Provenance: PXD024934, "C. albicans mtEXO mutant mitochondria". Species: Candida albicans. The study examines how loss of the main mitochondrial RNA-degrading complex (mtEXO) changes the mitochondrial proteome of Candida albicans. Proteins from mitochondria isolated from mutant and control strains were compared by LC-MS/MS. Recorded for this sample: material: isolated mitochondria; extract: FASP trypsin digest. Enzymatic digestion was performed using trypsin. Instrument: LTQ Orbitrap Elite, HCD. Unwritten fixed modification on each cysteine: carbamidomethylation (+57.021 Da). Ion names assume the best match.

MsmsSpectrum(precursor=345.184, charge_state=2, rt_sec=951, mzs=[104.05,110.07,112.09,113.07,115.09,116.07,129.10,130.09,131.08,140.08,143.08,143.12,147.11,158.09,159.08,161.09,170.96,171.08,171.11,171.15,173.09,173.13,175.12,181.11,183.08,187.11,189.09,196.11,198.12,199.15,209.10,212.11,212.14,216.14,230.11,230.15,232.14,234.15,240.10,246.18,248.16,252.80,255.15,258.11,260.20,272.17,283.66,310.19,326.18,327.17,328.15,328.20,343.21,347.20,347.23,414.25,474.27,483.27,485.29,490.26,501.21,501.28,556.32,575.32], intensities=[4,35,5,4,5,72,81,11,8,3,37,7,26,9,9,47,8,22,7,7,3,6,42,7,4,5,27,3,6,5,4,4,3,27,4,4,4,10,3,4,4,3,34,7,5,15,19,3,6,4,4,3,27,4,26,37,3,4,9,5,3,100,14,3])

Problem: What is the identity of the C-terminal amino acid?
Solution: Arginine [R].

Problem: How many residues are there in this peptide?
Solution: A total of 7 residues.

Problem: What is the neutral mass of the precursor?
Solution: The expression (m/z − 1.00728) × 2 evaluates to 688.353 Da.

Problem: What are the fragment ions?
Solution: [(112.09, "imm. R-NH3"), (115.09, "internal AA-CO"), (131.08, "internal SA-CO"), (143.08, "internal AA"), (158.09, "y_1-NH3"), (159.08, "internal SA"), (161.09, "a_2"), (171.08, "b_2-H2O"), (175.12, "y_1"), (189.09, "b_2"), (212.11, "internal SAA-H2O"), (230.11, "internal SAA"), (255.15, "y_2-NH3"), (258.11, "b_3-H2O"), (272.17, "y_2"), (326.18, "y_3-NH3"), (343.21, "y_3"), (414.25, "y_4"), (483.27, "y_5-H2O"), (501.28, "y_5")]

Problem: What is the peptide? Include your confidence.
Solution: STSAAPR (confidence 0.98)

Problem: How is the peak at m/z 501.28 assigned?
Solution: The ion y_5 gives the peak at m/z 501.28; it corresponds to the last 5 residues (SAAPR), charge 1+.

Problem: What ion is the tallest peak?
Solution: m/z 501.28 is due to y_5, that is, the last 5 residues (SAAPR), charge 1+.

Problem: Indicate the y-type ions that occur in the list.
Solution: y1, y2, y3, y4 and y5.

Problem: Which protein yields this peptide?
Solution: Bfr1p (BFR1, Q5AMT7), residues 10 to 16; number of other genes with the same peptide: 1.